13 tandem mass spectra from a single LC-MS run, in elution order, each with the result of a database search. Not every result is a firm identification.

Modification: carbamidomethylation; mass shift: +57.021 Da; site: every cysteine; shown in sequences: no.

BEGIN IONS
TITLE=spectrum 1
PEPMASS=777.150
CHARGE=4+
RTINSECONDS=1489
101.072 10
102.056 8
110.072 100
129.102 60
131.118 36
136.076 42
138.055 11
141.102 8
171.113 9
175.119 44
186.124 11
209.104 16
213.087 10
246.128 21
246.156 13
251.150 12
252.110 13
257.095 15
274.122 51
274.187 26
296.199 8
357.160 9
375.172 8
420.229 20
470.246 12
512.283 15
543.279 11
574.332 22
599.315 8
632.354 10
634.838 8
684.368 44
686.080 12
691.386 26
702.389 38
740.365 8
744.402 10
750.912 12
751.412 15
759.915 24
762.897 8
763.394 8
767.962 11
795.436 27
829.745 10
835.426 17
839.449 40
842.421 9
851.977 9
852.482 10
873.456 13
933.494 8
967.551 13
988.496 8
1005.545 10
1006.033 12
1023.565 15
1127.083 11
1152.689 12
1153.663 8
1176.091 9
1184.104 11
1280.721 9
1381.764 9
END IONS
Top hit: LCLTLHNNEGSYLAHTQGKKHQTNLAR with an M+1 precursor
Conf.: 0.85
Other candidates: nothing close
Mods: only the fixed ones
Calculated monoisotopic mass: 3103.5734 Da
Matched intensity: 62%
Backbone bonds with an ion: 16 of 26
Fragment matches: Imm-Q 101.072, Imm-E 102.056, Imm-H 110.072, Imm-Y 136.076, y1 175.119, GK internal 186.124, AH internal 209.104, a2 246.128, y2 246.156, LH internal 251.150, HN internal 252.110, b2 274.122, CLT-H2O internal 357.160, CLT internal 375.172, y7++ 420.229, b4-H2O 470.246, y5 574.332, y11-NH3++ 632.354, y12++ 691.386, y6 702.389, y13-H2O++ 750.912, y13-NH3++ 751.412, y13++ 759.915, y14++ 795.436, y22+++ 835.426, y7 839.449, y15++ 851.977, y15++ 13C 852.482, y8 967.551, y18++ 1005.545, y20++ 1127.083, y21++ 1184.104, y11 1280.721, y12 1381.764

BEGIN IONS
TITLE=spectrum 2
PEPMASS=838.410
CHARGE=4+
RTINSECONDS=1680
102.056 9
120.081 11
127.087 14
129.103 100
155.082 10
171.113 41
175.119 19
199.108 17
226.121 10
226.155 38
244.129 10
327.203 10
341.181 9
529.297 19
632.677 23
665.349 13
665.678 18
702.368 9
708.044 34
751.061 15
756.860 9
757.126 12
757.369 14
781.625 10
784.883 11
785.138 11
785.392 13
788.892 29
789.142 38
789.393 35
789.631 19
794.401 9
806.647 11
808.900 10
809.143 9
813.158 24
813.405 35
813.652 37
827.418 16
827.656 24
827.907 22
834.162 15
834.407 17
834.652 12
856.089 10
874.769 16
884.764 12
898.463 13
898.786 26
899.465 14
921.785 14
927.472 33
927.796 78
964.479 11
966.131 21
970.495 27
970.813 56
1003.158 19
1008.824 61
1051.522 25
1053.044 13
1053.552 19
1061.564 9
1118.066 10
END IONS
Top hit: TPKDESANQEEPEARVPAQSESVRRPWEK
Conf.: 0.90
Other candidates: nothing close
Mods: none
Calculated monoisotopic mass: 3349.6287 Da
Matched intensity: 54%
Backbone bonds with an ion: 11 of 28
Fragment matches: Imm-E 102.056, y1-H2O 129.103, a2 171.113, b2 199.108, b3 327.203, PKD internal 341.181, y8++ 529.297, y16+++ 632.677, y18+++ 708.044, y19+++ 751.061, y27++++ 788.892, y27++++ 13C 789.142, y27++++ 13C2 789.393, y28++++ 813.158, y28++++ 13C 813.405, y28++++ 13C2 813.652, prec-NH3++++ 834.162, prec-NH3++++ 13C 834.407, prec-NH3++++ 13C2 834.652, y22+++ 874.769, y23+++ 898.463, y24+++ 927.472, y25+++ 970.495, y26+++ 1008.824, y27+++ 1051.522, y18-NH3++ 1053.044, y18-NH3++ 13C 1053.552, y18++ 1061.564

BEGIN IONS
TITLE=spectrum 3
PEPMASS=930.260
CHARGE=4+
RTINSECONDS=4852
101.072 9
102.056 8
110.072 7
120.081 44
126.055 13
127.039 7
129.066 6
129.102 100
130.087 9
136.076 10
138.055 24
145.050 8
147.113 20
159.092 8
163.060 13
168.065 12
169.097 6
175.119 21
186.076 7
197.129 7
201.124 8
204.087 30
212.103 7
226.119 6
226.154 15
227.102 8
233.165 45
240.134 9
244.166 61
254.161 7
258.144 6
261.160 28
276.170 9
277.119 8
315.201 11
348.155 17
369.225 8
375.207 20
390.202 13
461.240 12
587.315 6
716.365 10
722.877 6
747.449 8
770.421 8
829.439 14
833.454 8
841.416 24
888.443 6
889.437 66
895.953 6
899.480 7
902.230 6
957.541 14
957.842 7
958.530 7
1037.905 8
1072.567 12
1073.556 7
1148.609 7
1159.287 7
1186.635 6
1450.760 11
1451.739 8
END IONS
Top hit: IFEAFKLTDDVKKEKEKEPEKLDKLENSAAPK
Conf.: 0.90
Other candidates: nothing close
Mods: none
Calculated monoisotopic mass: 3716.9877 Da
Matched intensity: 48%
Backbone bonds with an ion: 12 of 31
Fragment matches: Imm-E 102.056, Imm-F 120.081, y1-H2O 129.102, y1-NH3 130.087, y1 147.113, y2-H2O 226.154, a2 233.165, AAP internal 240.134, y2 244.166, b2 261.160, y3 315.201, FEA internal 348.155, b3 390.202, b4 461.240, y6 587.315, y7 716.365, y14++ 770.421, y8 829.439, y9 957.541, y10 1072.567

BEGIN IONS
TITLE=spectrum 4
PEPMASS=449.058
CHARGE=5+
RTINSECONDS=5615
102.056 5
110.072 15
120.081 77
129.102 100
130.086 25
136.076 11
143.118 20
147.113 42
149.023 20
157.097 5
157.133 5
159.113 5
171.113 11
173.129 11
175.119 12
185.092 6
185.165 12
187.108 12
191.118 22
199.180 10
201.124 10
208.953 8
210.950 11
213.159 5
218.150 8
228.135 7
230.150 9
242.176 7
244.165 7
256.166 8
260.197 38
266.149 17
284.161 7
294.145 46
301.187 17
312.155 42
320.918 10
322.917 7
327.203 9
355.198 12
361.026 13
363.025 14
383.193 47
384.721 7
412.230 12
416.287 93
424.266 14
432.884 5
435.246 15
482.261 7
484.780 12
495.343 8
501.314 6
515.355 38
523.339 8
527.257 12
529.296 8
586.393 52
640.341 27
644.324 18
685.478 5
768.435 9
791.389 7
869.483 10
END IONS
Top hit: AFKDKVDVASVIVTKLDGHAK
Conf.: 0.90
Other candidates: nothing close
Mods: none
Calculated monoisotopic mass: 2240.2529 Da
Matched intensity: 35%
Backbone bonds with an ion: 8 of 20
Fragment matches: Imm-H 110.072, Imm-F 120.081, y1-H2O 129.102, y1-NH3 130.086, y1 147.113, a2 191.118, y2-NH3 201.124, y2 218.150, y7++ 384.721, y4 412.230, y8++ 435.246, y9++ 484.780, y5 527.257, y6 640.341, y7 768.435, y8 869.483

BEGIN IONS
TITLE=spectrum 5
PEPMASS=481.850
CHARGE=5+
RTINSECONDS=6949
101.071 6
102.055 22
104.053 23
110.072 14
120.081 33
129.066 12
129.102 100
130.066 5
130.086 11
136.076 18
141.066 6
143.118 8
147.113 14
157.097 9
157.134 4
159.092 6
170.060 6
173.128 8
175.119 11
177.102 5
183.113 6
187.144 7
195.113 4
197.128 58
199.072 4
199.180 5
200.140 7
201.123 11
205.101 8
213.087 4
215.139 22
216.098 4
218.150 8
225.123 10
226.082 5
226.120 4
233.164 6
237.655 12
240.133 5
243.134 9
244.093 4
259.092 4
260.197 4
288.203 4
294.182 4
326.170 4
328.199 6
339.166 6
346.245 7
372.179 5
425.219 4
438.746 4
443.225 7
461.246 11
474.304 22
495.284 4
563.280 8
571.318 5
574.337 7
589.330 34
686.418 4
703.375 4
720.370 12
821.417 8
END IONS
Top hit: ELNEDKLEKLEELTMDGAKAK with an M+1 precursor
Conf.: 0.75
Other candidates: ELN(+0.98)EDKLEKLEELTMDGAKAK, probability 0.15
Fragment matches for the first candidate: a1 102.055, Imm-M 104.053, y1-H2O 129.102, y1-NH3 130.086, y1 147.113, y2-H2O 200.140, y2-NH3 201.123, a2 215.139, y2 218.150, b2-H2O 225.123, y5++ 237.655, b2 243.134, DGA internal 244.093, GAKA internal 328.199, b3-H2O 339.166, y3 346.245, LEE internal 372.179, y5 474.304, y6-H2O 571.318, y6 589.330, y7 720.370, y8 821.417

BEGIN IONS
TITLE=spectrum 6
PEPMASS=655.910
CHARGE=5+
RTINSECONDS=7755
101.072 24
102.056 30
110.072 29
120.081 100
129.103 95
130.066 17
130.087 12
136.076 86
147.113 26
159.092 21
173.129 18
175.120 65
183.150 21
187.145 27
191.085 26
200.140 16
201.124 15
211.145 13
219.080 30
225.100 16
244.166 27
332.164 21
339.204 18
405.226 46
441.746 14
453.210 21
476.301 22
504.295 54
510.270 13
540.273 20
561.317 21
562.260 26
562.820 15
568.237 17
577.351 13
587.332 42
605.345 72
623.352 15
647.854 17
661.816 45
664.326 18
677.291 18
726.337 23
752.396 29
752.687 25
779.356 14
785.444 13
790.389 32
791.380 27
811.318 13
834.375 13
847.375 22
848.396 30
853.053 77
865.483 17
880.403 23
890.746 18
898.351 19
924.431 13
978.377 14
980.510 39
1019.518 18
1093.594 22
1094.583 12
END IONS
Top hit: RFTVTIGEDEREFDKENEVFRDWNSR with an M+1 precursor
Conf.: 0.90
Other candidates: nothing close
Mods: none
Calculated monoisotopic mass: 3273.5439 Da
Matched intensity: 47%
Backbone bonds with an ion: 10 of 25
Fragment matches: Imm-E 102.056, Imm-F 120.081, Imm-W 159.092, TV-CO internal 173.129, y1 175.120, TV internal 201.124, b3 405.226, a4 476.301, b4 504.295, b9++ 510.270, y8++ 540.273, EREF internal 562.260, a5 577.351, b5-H2O 587.332, b5 605.345, y10++ 661.816, y11++ 726.337, y17+++ 752.687, y12++ 790.389, b14++ 848.396, y20+++ 853.053, y21+++ 890.746, y22+++ 924.431, b9 1019.518

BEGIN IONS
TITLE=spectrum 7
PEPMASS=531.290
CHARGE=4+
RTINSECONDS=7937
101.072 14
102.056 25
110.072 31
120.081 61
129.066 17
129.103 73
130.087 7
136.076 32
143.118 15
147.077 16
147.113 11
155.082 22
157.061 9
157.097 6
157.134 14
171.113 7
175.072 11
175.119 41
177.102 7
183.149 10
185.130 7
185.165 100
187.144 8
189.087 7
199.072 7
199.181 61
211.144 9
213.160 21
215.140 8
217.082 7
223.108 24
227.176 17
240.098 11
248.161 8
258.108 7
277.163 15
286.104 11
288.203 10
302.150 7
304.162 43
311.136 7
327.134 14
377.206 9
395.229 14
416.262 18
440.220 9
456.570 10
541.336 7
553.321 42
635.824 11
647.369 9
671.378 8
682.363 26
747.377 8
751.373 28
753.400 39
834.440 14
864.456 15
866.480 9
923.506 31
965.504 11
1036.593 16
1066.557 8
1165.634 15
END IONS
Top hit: LVSSEQ(+0.98)ALKELGLAEHQLR
Conf.: 0.70
Other candidates: LVSSEQALKELGLAEHQLR with an M+1 precursor, probability 0.20
Fragment matches for the first candidate: Imm-Q 101.072, Imm-E 102.056, Imm-H 110.072, y1 175.119, a2 185.165, b2 213.160, y4++ 277.163, y2 288.203, y6++ 377.206, y3 416.262, y4 553.321, y11++ 647.369, y5 682.363, y6 753.400, y7 866.480, y8 923.506, y9 1036.593, y10 1165.634

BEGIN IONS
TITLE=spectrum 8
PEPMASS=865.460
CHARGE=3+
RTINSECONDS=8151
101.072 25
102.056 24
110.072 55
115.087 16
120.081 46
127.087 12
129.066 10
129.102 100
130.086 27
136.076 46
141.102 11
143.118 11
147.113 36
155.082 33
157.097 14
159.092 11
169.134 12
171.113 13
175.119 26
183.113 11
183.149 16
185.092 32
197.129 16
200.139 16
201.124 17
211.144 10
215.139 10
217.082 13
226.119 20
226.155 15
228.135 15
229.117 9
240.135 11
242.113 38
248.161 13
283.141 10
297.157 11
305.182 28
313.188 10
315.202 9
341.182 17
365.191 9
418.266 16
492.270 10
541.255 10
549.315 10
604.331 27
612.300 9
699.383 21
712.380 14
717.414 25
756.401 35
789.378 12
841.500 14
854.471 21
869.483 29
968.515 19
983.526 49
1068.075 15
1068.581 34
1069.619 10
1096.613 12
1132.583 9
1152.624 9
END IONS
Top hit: IRAQTEGINISEEALNHLGEIGTK with an M+1 precursor
Conf.: 0.90
Other candidates: nothing close
Mods: none
Calculated monoisotopic mass: 2592.3507 Da
Matched intensity: 47%
Backbone bonds with an ion: 13 of 23
Fragment matches: Imm-Q 101.072, Imm-E 102.056, Imm-H 110.072, b2-NH3++ 127.087, y1-H2O 129.102, y1-NH3 130.086, y1 147.113, y4-NH3++ 201.124, y2 248.161, y3 305.182, LNH internal 365.191, y4 418.266, b9++ 492.270, y6 604.331, b6 699.383, y7 717.414, b7 756.401, y8 854.471, b8 869.483, y9 968.515, b9 983.526, b10 1096.613

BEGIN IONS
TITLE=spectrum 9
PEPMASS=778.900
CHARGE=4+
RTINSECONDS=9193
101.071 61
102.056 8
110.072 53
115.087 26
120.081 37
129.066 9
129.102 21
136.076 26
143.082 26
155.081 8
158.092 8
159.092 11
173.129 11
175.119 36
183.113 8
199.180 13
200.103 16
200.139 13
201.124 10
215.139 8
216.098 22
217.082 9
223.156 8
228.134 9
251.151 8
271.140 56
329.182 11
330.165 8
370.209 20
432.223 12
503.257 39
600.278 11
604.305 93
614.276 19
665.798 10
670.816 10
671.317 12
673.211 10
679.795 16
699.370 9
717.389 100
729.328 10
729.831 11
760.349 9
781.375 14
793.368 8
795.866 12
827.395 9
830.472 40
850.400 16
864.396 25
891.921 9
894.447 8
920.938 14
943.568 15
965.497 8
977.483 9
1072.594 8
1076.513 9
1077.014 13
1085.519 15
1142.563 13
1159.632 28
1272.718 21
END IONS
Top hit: AAQVMGPPDRCQHAAHIISELILTAQER
Conf.: 0.99
Other candidates: nothing close
Mods: only the fixed ones
Calculated monoisotopic mass: 3111.5706 Da
Matched intensity: 70%
Backbone bonds with an ion: 16 of 27
Fragment matches: Imm-Q 101.071, Imm-E 102.056, Imm-H 110.072, a2 115.087, b2 143.082, GP internal 155.081, y1-NH3 158.092, IS-CO internal 173.129, y1 175.119, IS-H2O internal 183.113, AQ internal 200.103, QV-CO internal 200.139, IS internal 201.124, LT internal 215.139, SE internal 217.082, HI-CO internal 223.156, QV internal 228.134, HI internal 251.151, b3 271.140, ISE internal 330.165, b4 370.209, y3 432.223, y4 503.257, y5 604.305, y6 717.389, b14++ 760.349, b15++ 795.866, y7 830.472, b16++ 864.396, b17++ 920.938, b18++ 977.483, y9 1072.594, b20-H2O++ 1076.513, b20-NH3++ 1077.014, b20++ 1085.519, y10 1159.632, y11 1272.718

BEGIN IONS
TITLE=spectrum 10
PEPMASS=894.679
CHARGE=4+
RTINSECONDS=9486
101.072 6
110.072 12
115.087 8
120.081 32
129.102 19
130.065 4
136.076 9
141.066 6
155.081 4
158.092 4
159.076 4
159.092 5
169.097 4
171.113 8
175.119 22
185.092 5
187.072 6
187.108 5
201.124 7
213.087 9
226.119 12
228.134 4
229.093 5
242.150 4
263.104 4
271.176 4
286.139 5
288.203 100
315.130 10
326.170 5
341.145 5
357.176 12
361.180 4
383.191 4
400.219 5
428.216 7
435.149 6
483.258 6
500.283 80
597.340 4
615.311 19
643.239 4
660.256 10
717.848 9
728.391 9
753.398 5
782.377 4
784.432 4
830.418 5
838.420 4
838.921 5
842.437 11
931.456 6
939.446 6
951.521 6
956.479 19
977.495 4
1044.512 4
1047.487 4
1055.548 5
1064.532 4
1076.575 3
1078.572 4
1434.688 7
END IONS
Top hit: ADIGAPSGFKHVSHVGWDPQN(+0.98)GFDVNNLDPDLR
Conf.: 0.75
Other candidates: ADIGAPSGFKHVSHVGWDPQ(+0.98)NGFDVNNLDPDLR, probability 0.15
Fragment matches for the first candidate: Imm-Q 101.072, Imm-H 110.072, Imm-F 120.081, y1-NH3 158.092, a2 159.076, Imm-W 159.092, AP internal 169.097, IG internal 171.113, y1 175.119, PS internal 185.092, b2 187.072, VS internal 187.108, DP internal 213.087, PQ internal 226.119, NL internal 228.134, NN internal 229.093, IGA internal 242.150, FD internal 263.104, y2-NH3 271.176, DIG internal 286.139, y2 288.203, LDP internal 326.170, DPQ internal 341.145, b4 357.176, a5 400.219, b5 428.216, N(+0.98)GFD internal 435.149, y4-NH3 483.258, y4 500.283, y5 615.311, y6 728.391, y7 842.437, b18++ 931.456, y8-NH3 939.446, y8 956.479, y9 1055.548

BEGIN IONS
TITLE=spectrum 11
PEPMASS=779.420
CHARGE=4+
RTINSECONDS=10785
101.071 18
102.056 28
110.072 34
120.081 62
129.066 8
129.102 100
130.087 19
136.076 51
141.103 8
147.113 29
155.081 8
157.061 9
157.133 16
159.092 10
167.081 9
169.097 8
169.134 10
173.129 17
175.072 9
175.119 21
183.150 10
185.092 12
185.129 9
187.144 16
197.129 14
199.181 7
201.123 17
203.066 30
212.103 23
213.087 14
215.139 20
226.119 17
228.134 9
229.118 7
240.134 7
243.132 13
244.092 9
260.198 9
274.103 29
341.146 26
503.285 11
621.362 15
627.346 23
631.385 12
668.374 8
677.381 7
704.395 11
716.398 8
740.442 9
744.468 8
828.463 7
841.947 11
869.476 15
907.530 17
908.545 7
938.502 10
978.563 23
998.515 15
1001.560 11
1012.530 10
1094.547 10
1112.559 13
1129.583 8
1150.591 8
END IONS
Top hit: LRELDLEENKLESLPN(+0.98)EIAYLKDLQK
Conf.: 0.70
Other candidates: LRELDLEENKLESLPNEIAYLKDLQK with an M+1 precursor, probability 0.20; LRELDLEEN(+0.98)KLESLPNEIAYLKDLQK, probability 0.10
Fragment matches for the first candidate: Imm-Q 101.071, Imm-E 102.056, y1-H2O 129.102, y1-NH3 130.087, Imm-Y 136.076, y1 147.113, y4 503.285, b5 627.346, y5 631.385, y11++ 668.374, b11++ 677.381, b6 740.442, y6 744.468, b14++ 841.947, b7 869.476, y7 907.530, y8 978.563, b8 998.515, b17++ 1012.530, b9-H2O 1094.547, b9 1112.559

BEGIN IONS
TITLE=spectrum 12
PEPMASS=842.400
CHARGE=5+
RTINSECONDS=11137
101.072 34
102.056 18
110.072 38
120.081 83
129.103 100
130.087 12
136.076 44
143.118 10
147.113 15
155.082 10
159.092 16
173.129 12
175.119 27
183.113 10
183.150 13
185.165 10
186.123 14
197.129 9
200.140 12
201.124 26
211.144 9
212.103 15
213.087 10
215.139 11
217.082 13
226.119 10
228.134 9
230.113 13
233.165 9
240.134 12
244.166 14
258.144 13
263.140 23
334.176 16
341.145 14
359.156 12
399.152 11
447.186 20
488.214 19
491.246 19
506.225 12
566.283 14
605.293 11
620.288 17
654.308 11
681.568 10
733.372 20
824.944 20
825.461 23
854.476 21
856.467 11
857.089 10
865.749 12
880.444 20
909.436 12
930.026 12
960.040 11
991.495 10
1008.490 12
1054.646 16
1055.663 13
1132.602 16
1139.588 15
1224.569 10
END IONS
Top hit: KMEGHDGIEKVCGDFQDIERIHQ(+0.98)FLSEQFLESEQK
Conf.: 0.30
Other candidates: KMEGHDGIEKVCGDFQ(+0.98)DIERIHQFLSEQFLESEQK, probability 0.25; KMEGHDGIEKVCGDFQDIERIHQFLSEQFLESEQK with an M+1 precursor, probability 0.05
Fragment matches for the first candidate: Imm-Q 101.072, Imm-E 102.056, Imm-H 110.072, Imm-F 120.081, y1-H2O 129.103, y1-NH3 130.087, y1 147.113, y2-NH3 258.144, y4 491.246, y5 620.288, y6 733.372, b22+++ 865.749, y7 880.444, y8 1008.490, y10 1224.569

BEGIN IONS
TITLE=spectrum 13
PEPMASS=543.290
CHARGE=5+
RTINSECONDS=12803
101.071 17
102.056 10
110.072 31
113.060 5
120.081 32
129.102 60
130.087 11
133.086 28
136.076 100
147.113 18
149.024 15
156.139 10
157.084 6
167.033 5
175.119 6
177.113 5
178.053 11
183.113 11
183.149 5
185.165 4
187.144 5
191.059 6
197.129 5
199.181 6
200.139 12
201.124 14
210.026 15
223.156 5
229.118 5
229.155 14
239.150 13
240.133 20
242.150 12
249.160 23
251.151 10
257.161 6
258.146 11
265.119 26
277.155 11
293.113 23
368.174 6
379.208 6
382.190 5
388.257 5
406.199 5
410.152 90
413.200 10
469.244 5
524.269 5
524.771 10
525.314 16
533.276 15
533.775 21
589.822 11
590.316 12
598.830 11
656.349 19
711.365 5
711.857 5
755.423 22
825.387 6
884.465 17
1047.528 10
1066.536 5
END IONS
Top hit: QKVDAYHLQLQN(+0.98)LLYEVMHLQK
Conf.: 0.55
Other candidates: QKVDAYHLQLQ(+0.98)NLLYEVMHLQK, probability 0.25; QKVDAYHLQ(+0.98)LQNLLYEVMHLQK, probability 0.10
Fragment matches for the first candidate: a1 101.071, Imm-E 102.056, Imm-H 110.072, b2-H2O++ 120.081, y1-H2O 129.102, y1-NH3 130.087, Imm-Y 136.076, y1 147.113, N(+0.98)L-CO internal 201.124, HL-CO internal 223.156, N(+0.98)L internal 229.118, b2-H2O 239.150, b2-NH3 240.133, LQ internal 242.150, LY-CO internal 249.160, HL internal 251.151, b2 257.161, y2-NH3 258.146, YE-CO internal 265.119, LY internal 277.155, YE internal 293.113, VMH internal 368.174, HLQ internal 379.208, MHL internal 382.190, y3 388.257, LYE internal 406.199, b7-NH3++ 413.200, b8-H2O++ 469.244, y8++ 524.269, y4 525.314, b9-H2O++ 533.276, b10-H2O++ 589.822, b10-NH3++ 590.316, b10++ 598.830, y5 656.349, b12-H2O++ 711.365, b12-NH3++ 711.857, y6 755.423, b7-NH3 825.387, y7 884.465, y8 1047.528, b9-NH3 1066.536

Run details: The biological material was derived from Homo sapiens. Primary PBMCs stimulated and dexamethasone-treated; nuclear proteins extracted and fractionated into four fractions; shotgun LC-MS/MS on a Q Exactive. The sample: material: peripheral blood mononuclear cells; treatment: inflammatory stimulation plus dexamethasone; extract: nuclear proteins; method: Q Exactive LC-MS/MS. The protein sample was treated with trypsin for digestion. Fragmentation = HCD.